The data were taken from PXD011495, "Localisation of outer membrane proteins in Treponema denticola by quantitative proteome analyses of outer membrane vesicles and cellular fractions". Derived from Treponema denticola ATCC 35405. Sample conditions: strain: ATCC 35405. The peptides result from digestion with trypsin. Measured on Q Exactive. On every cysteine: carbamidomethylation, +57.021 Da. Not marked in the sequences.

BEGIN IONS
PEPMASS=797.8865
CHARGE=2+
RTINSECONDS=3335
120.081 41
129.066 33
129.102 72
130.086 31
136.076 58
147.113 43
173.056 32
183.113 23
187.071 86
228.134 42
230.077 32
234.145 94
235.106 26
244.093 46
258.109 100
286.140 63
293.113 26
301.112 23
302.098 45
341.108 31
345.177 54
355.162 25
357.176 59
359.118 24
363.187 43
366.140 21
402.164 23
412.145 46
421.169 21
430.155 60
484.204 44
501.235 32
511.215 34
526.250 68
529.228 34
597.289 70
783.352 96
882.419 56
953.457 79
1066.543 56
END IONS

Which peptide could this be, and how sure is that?
AGN(+0.98)GEVIAVGEAYESK
ID confidence: 98%

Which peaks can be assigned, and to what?
129.066: b(2)
129.102: y(1)-H2O
130.086: y(1)-NH3
136.076: Y immonium
147.113: y(1)
173.056: GN(+0.98) internal
187.071: GE internal
228.134: AVG internal
230.077: GN(+0.98)G internal
234.145: y(2)
235.106: AY internal
244.093: b(3)
258.109: GEA internal
286.140: GEV internal
293.113: YE internal
301.112: b(4)
302.098: N(+0.98)GE internal
345.177: y(3)-H2O
357.176: AVGE internal
359.118: GN(+0.98)GE internal
363.187: y(3)
402.164: a(5)
412.145: b(5)-H2O
421.169: GEAY internal
430.155: b(5)
511.215: b(6)-H2O
526.250: y(4)
529.228: b(6)
597.289: y(5)
783.352: y(7)
882.419: y(8)
953.457: y(9)
1066.543: y(10)

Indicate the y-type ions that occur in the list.
y1, y2, y3, y4, y5, y7, y8, y9 and y10.

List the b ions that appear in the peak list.
b2, b3, b4, b5 and b6.